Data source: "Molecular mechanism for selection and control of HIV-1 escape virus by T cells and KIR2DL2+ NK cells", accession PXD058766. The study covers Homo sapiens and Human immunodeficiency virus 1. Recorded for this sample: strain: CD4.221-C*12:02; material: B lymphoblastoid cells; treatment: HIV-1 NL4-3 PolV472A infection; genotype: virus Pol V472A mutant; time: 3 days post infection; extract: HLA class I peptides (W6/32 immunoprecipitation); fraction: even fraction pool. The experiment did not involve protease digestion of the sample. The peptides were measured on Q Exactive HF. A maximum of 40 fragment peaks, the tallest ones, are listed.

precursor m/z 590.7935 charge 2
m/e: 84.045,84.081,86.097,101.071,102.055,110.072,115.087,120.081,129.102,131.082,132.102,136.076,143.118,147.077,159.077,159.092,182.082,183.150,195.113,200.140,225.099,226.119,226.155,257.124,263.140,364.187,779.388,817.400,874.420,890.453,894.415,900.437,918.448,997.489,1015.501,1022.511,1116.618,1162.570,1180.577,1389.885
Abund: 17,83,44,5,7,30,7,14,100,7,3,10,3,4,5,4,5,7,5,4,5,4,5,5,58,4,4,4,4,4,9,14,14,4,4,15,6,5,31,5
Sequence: SAKDARGMTPF - 99%
Theoretical neutral mass: 1179.5706 Da; Precursor mass error: +1.5 ppm; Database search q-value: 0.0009; From protein: E3 ubiquitin-protein ligase UBR5 (UBR5, O95071); Location: 1107-1117; Taxon: Homo sapiens
Ion assignments: Imm-K-NH3 = 84.08; y2 = 263.14; precursor = 1180.58; y9 = 1022.51; b9 = 918.45; b9-H2O = 900.44; Imm-F = 120.08; y8 = 894.42; a2 = 131.08; b2 = 159.08; y3 = 364.19; y7 = 779.39; b10-H2O = 997.49; a9 = 890.45; b10 = 1015.50; b8 = 817.40